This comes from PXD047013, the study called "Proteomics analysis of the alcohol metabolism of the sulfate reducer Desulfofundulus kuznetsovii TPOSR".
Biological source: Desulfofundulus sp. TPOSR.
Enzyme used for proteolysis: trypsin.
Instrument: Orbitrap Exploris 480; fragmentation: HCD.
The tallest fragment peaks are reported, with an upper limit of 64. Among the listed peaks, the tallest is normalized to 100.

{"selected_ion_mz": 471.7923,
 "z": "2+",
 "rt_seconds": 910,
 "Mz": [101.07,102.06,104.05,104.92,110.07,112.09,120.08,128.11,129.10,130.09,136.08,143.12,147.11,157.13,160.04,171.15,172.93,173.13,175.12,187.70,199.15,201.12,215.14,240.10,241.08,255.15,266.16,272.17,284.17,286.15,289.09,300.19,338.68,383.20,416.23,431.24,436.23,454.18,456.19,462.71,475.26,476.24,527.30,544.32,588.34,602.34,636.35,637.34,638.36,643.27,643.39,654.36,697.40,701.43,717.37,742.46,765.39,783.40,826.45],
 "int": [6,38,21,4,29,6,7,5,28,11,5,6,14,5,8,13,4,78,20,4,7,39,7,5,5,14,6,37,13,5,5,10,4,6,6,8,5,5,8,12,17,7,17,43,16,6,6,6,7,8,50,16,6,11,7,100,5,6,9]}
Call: TVVVIQQR
Match confidence: 99%
Mods: none
Formula: C41H75N13O12
Calculated mass: 941.5658 Da
Mass error: +4.5 ppm
Intensity explained: 47%
Backbone bonds with an ion: 5 of 7
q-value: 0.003
Observed mass: 941.570 Da
Identified fragments:
mz,ion
175.12,y(1) +R
431.24,y(3) +QQ
544.32,y(4) +I
643.39,y(5) +V
742.46,y(6) +V
201.12,b(2) +TV
300.19,b(3) +V
286.15,y(2)-17
527.30,y(4)-17
173.13,a(2)
171.15,internal-VV-28
199.15,internal-VV
101.07,imm. Q
112.09,imm. R-17